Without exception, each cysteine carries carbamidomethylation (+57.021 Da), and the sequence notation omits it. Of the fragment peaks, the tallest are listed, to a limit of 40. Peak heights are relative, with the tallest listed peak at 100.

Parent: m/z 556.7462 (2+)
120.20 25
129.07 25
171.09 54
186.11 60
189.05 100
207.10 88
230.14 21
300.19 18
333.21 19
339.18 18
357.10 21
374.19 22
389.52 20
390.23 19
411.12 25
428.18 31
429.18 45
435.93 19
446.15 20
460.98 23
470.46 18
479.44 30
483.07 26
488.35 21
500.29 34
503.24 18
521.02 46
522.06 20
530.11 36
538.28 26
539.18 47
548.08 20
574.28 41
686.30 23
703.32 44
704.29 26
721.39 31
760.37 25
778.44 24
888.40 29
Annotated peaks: 207.10 [y2] | 539.18 [y5] | 230.14 [b2] | 446.15 [b4] | 574.28 [b6] | 721.39 [b7] | 778.44 [b8] | 374.19 [y4-H2O] | 428.18 [b4-H2O] | 429.18 [b4-NH3] | 703.32 [b7-H2O] | 760.37 [b8-H2O] | 888.40 [b9-H2O] | 548.08 [parent-H2O++]
Interpretation: QTTDAGFGQST
P(correct): 99%
Modified residues: none
Precursor mass error: -0.3 ppm
Cleavages seen: 6 of 10
Measured neutral mass: 1111.478 Da
Stretches of unproven order: Q1-T2, T3-D4, A5-G6, S10-T11

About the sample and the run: Proteins were proteolysed with trypsin. Acquired on Orbitrap Fusion with HCD. Fragment m/z values are accurate only to about 0.5.